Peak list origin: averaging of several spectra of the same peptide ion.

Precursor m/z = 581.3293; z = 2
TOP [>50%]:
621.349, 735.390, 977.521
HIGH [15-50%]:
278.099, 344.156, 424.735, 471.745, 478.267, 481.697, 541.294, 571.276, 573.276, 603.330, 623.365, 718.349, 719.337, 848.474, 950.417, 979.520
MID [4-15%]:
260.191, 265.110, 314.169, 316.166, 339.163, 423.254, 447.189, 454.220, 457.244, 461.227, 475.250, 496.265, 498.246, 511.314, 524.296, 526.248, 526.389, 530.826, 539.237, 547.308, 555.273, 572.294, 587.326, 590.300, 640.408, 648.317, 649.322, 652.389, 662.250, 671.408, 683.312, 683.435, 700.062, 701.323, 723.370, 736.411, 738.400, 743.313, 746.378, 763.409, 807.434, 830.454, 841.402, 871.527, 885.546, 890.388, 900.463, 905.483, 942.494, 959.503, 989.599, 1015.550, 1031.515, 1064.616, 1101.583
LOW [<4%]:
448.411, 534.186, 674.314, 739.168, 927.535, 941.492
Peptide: ALELNPTYLK
Certainty: 99%
Modified residues: none; Molecular formula: C54H88N12O16; Calculated mass: 1160.6441 Da; Matched intensity: 42%; Backbone bonds with an ion: 8 of 9; Order not shown by the fragments: A1-L2
Peak identities: 260.191 (y2), 314.169 (b3), 423.254 (y3), 424.735 (y7^2), 454.220 (ELNP internal), 475.250 (PTYL internal), 524.296 (y4), 541.294 (b5), 572.294 (precursor-H2O^2), 603.330 (y5-H2O), 621.349 (y5), 718.349 (y6-NH3), 735.390 (y6), 830.454 (y7-H2O), 848.474 (y7), 959.503 (y8-H2O), 977.521 (y8), 1015.550 (b9)

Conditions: The analysed material came from Zea mays. Ion dissociation was performed by CID.